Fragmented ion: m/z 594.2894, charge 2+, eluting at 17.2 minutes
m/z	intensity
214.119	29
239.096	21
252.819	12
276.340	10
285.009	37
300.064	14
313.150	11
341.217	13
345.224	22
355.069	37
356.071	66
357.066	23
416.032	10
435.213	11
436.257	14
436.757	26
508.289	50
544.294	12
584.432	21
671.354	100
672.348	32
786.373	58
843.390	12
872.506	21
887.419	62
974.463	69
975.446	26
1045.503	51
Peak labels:
671.35 → y4
974.46 → y7
887.42 → y6
786.37 → y5
1045.50 → y8
508.29 → y3
214.12 → b3
345.22 → y2
435.21 → y6-H2O²⁺
Possible sequences:
1) AAASTDYYK[Acetyl]R: 0.99
Modified residues: acetylation on K9 | Chemical formula: C52H78N14O18 | Mass error: +2.0 ppm | Share of listed intensity explained: 52% | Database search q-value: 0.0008 | From protein: Pyruvate dehydrogenase E1 component subunit alpha, somatic form, mitochondrial (PDHA1, P08559) | Location: 236-245 | Taxon: Homo sapiens | Residues the ladder does not order: K9-R10

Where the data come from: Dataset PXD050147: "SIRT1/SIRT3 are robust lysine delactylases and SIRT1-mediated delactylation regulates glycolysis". Biological source: Homo sapiens. Recorded for this sample: strain: HepG2; material: cells; health: hepatoblastoma; genotype: wild type; extract: lysine acetylation peptide enrichment (pan anti-Kac). Protein digestion was performed with trypsin. How were the spectra acquired? On Q Exactive HF, using HCD.